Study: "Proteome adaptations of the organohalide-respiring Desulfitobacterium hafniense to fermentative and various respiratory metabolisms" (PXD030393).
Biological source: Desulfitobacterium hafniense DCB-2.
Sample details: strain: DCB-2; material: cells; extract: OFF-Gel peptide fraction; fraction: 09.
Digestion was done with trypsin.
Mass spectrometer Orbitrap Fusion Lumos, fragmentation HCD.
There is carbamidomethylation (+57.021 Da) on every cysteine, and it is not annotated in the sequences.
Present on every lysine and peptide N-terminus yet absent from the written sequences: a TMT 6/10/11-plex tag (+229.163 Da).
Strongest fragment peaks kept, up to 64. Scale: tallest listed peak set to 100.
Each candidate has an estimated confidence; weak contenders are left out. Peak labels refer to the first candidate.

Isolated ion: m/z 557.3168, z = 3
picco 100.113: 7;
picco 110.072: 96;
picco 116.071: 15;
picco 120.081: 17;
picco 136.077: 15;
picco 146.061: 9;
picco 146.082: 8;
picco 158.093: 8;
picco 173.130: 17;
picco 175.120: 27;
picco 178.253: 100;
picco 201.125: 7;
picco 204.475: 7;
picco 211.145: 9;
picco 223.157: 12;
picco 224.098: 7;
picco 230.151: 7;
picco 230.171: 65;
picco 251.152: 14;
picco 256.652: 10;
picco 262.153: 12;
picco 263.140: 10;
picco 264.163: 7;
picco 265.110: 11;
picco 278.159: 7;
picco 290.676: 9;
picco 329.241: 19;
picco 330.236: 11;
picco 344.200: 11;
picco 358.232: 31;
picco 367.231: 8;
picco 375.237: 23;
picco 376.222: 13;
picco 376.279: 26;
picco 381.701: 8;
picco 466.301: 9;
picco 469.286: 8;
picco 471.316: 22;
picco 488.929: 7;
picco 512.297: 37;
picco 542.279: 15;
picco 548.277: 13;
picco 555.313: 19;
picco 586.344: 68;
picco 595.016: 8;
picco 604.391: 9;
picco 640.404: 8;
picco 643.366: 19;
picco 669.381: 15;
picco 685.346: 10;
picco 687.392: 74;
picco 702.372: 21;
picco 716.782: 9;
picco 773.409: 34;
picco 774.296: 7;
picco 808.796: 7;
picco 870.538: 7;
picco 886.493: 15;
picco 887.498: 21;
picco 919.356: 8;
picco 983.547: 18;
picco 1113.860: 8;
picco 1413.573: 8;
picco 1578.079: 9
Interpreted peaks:
175.120	y1 +R
262.153	y2 +S
375.237	y3 +L
512.297	y4 +H
256.652	y4^2
702.372	y5 +W(kyn)
773.409	y6 +A
886.493	y7 +L
983.547	y8 +P
358.232	b1 +Q
471.316	b2 +L
586.344	b3 +D
687.392	b4 +T
158.093	y1-17
685.346	y5-17
669.381	b4-18
330.236	a1
173.130	int(LS-28)
201.125	int(LS)
211.145	int(PL)
223.157	int(HL-28)
251.152	int(HL)
110.072	imm H
230.171	intact tag
Top hit: QLDTPLAW(kyn)HLSR
Estimated probability: 90%
Mass error: +8.1 ppm
Backbone bonds with an ion: 11 of 11
From protein: Radical SAM domain protein (Dhaf_2681, B8FW95)
Location: 223-234
Observed mass: 1668.929 Da
Residues the ladder does not order: none